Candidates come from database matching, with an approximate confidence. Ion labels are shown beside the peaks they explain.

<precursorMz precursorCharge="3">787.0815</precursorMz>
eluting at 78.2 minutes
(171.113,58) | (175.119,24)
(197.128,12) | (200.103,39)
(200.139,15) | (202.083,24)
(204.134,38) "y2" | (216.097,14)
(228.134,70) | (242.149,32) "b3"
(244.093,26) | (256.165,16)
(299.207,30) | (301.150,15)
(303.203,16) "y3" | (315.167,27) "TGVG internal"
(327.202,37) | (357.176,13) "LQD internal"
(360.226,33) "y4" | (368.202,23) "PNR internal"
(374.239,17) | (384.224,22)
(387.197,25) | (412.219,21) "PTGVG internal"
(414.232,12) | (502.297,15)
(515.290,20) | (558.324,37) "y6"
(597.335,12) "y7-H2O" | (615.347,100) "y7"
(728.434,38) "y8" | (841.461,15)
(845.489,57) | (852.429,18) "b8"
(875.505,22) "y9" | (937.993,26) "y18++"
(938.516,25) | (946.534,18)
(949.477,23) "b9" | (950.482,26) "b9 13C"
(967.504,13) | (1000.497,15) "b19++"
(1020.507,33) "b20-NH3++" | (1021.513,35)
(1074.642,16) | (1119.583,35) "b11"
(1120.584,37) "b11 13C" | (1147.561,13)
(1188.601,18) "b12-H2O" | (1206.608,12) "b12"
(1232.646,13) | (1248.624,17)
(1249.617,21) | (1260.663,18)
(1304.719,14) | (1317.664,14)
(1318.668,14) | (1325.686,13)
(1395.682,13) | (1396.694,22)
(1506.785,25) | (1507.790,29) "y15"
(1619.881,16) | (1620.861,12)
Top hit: AGLQDPNRPIGSFMFLGPTGVGK
Probability: 0.99
Other candidates: none found
Modifications: none; Calculated mass: 2358.2154 Da; Share of listed intensity explained: 43%; Backbone bonds with an ion: 13 of 22; Measured neutral mass: 2358.223 Da; Residues the ladder does not order: A1-L3, Q4-D5, P6-R8, I10-G11, F13-M14, P18-T19, G22-K23

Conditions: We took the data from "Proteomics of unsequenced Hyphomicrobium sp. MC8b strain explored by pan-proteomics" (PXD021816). Source species: Hyphomicrobium sp. MC8b. Cleaved with trypsin. Spectra were acquired on Q Exactive HF.